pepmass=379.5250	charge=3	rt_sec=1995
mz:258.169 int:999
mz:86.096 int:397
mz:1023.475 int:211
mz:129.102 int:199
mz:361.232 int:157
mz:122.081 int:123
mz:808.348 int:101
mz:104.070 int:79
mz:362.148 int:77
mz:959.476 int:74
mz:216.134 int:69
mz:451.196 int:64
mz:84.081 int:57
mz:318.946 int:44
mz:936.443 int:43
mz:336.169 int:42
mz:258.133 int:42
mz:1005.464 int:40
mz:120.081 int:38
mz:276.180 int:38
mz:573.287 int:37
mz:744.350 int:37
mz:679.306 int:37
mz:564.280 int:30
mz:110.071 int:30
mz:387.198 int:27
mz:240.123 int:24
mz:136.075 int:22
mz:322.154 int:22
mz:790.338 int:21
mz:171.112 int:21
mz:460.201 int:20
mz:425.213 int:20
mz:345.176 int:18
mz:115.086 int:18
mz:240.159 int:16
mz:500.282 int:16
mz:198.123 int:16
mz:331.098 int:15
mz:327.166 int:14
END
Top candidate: LSKEDIERM[+15.9949]
Match confidence: near certain
Chemical formula: C46H81N13O18S; Calculated monoisotopic mass: 1135.5543 Da; Matched intensity: 38%; Cleavages seen: 7 of 8; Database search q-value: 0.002; Organism: Homo sapiens; Stretches of unproven order: R8-M9
Ion assignments:
- 322.15: y2+
- 451.20: y3+
- 564.28: y4+
- 679.31: y5+
- 808.35: y6+
- 936.44: y7+
- 1023.48: y8+
- 573.29: b5+
- 387.20: y3-CH4SO+
- 500.28: y4-CH4SO+
- 744.35: y6-CH4SO+
- 790.34: y6-H2O+
- 959.48: y8-CH4SO+
- 1005.46: y8-H2O+
- 327.17: int. SKE-H2O
- 345.18: int. SKE
- 460.20: int. SKED
- 84.08: imm. K-NH3
- 86.10: imm. L/I

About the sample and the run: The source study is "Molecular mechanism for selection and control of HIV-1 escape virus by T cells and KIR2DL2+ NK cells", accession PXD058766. The study's record names Homo sapiens and Human immunodeficiency virus 1. The study examines how HLA-C*12:02-restricted CD8+ T cells select an HIV-1 Pol escape mutant (PolV472A) and how KIR2DL2+ NK cells recognise cells infected with it. HLA class I immunopeptidomes were profiled from CD4.221-C*12:02 cells infected with wild-type NL4-3 or the PolV472A mutant virus, each sample split into odd and even HPLC fraction pools. Conditions of this sample: strain: CD4.221-C*12:02; material: B lymphoblastoid cells; treatment: HIV-1 NL4-3 infection; genotype: virus wild type; time: 3 days post infection; extract: HLA class I peptides (W6/32 immunoprecipitation); fraction: even fraction pool. The samples were not digested with a protease. These spectra were measured on Q Exactive HF.